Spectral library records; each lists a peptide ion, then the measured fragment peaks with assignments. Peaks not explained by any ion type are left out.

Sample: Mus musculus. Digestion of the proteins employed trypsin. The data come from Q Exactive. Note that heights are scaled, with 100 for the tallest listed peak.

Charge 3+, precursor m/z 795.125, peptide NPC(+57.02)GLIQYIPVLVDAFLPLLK
BEGIN PEAKS
productMz: 169.134; int: 39; annotation: internal PV-CO
productMz: 183.150; int: 7; annotation: internal IP-CO
productMz: 197.129; int: 52; annotation: internal PV
productMz: 211.144; int: 18; annotation: internal IP
productMz: 258.092; int: 5; annotation: internal PC(+57.02)
productMz: 260.197; int: 18; annotation: y2
productMz: 286.141; int: 5; annotation: internal VDA
productMz: 310.212; int: 33; annotation: internal IPV
productMz: 315.110; int: 6; annotation: internal PC(+57.02)G
productMz: 324.229; int: 10; annotation: internal LPL
productMz: 334.140; int: 6; annotation: internal DAF
productMz: 428.197; int: 23; annotation: internal PC(+57.02)GL
productMz: 447.223; int: 10; annotation: internal DAFL
productMz: 470.335; int: 100; annotation: y4
productMz: 524.310; int: 17; annotation: internal PVLVD
productMz: 525.214; int: 10; annotation: b5-NH3
productMz: 541.282; int: 9; annotation: internal PC(+57.02)GLI
productMz: 542.242; int: 27; annotation: b5
productMz: 583.419; int: 17; annotation: y5
productMz: 595.342; int: 8; annotation: internal PVLVDA
productMz: 655.323; int: 36; annotation: b6
productMz: 766.352; int: 8; annotation: b7-NH3
productMz: 783.384; int: 51; annotation: b7
productMz: 801.526; int: 20; annotation: y7
productMz: 916.551; int: 27; annotation: y8
productMz: 946.452; int: 34; annotation: b8
productMz: 1015.621; int: 23; annotation: y9
productMz: 1059.533; int: 26; annotation: b9
productMz: 1128.699; int: 21; annotation: y10
productMz: 1324.820; int: 28; annotation: y12
productMz: 1325.835; int: 31; annotation: y12 isotope
END PEAKS
Posterior probability: 99%

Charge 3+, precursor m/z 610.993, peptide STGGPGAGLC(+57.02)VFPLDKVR
BEGIN PEAKS
productMz: 133.043; int: 17; annotation: imm C(cam)
productMz: 155.081; int: 13; annotation: internal GP
productMz: 161.092; int: 34; annotation: a2
productMz: 171.077; int: 13; annotation: b2-H2O
productMz: 175.120; int: 26; annotation: y1
productMz: 189.087; int: 26; annotation: b2
productMz: 228.098; int: 15; annotation: b3-H2O
productMz: 283.142; int: 15; annotation: internal GPGA
productMz: 364.227; int: 19; annotation: y6++
productMz: 402.283; int: 35; annotation: y3
productMz: 517.315; int: 14; annotation: y4
productMz: 727.448; int: 100; annotation: y6
productMz: 764.926; int: 27; annotation: y14++
productMz: 874.515; int: 54; annotation: y7
productMz: 973.591; int: 19; annotation: y8
productMz: 1133.624; int: 40; annotation: y9
productMz: 1303.729; int: 14; annotation: y11
END PEAKS
Posterior probability: 99%

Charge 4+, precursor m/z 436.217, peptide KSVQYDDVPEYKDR
BEGIN PEAKS
productMz: 136.076; int: 100; annotation: imm Y
productMz: 158.093; int: 11; annotation: y1-NH3
productMz: 175.120; int: 63; annotation: y1
productMz: 199.108; int: 22; annotation: b2-NH3
productMz: 216.135; int: 11; annotation: b2
productMz: 315.204; int: 13; annotation: b3
productMz: 401.214; int: 12; annotation: y3-NH3
productMz: 404.204; int: 64; annotation: y6++
productMz: 426.233; int: 12; annotation: b4-NH3
productMz: 443.263; int: 16; annotation: b4
productMz: 581.306; int: 30; annotation: y4
productMz: 710.347; int: 21; annotation: y5
productMz: 807.402; int: 44; annotation: y6
END PEAKS
Posterior probability: 99%

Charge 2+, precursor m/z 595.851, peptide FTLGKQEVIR
BEGIN PEAKS
productMz: 84.045; int: 17; annotation: imm E-H2O
productMz: 84.082; int: 27; annotation: imm K-NH3
productMz: 86.097; int: 100; annotation: imm L/I
productMz: 101.072; int: 20; annotation: imm Q
productMz: 102.056; int: 9; annotation: imm E
productMz: 120.081; int: 50; annotation: imm F
productMz: 175.119; int: 27; annotation: y1
productMz: 186.125; int: 18; annotation: internal GK
productMz: 221.129; int: 27; annotation: a2
productMz: 231.115; int: 22; annotation: b2-H2O
productMz: 249.124; int: 22; annotation: b2
productMz: 344.198; int: 9; annotation: b3-H2O
productMz: 415.248; int: 10; annotation: y7++
productMz: 471.792; int: 10; annotation: y8++
productMz: 516.313; int: 12; annotation: y4
productMz: 522.316; int: 17; annotation: y9++
productMz: 627.352; int: 5; annotation: y5-NH3
productMz: 644.378; int: 29; annotation: y5
productMz: 772.470; int: 8; annotation: y6
productMz: 829.492; int: 46; annotation: y7
productMz: 942.585; int: 22; annotation: y8
END PEAKS
Posterior probability: 99%